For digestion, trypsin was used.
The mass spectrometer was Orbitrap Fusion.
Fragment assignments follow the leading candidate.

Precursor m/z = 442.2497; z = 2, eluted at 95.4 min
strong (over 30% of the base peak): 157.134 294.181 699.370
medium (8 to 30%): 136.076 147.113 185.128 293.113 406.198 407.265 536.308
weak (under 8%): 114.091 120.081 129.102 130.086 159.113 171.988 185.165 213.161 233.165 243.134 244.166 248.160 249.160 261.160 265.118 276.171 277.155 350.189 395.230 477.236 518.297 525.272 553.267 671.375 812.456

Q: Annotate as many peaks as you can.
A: 147.113 = y1 +K | 294.181 = y2 +F | 407.265 = y3 +I | 536.308 = y4 +E | 699.370 = y5 +Y | 350.189 = y5^2 | 812.456 = y6 +I | 185.128 = b2 +AI | 477.236 = b4 +YE | 129.102 = y1-H2O | 130.086 = y1-NH3 | 276.171 = y2-H2O | 277.155 = y2-NH3 | 518.297 = y4-H2O | 157.134 = a2 | 233.165 = internal IF-CO | 243.134 = internal EI | 261.160 = internal IF | 265.118 = internal YE-CO | 293.113 = internal YE | 406.198 = internal IYE | 553.267 = internal YEIF | 120.081 = imm(F) | 136.076 = imm(Y)

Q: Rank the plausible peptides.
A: AIYEIFK (99%)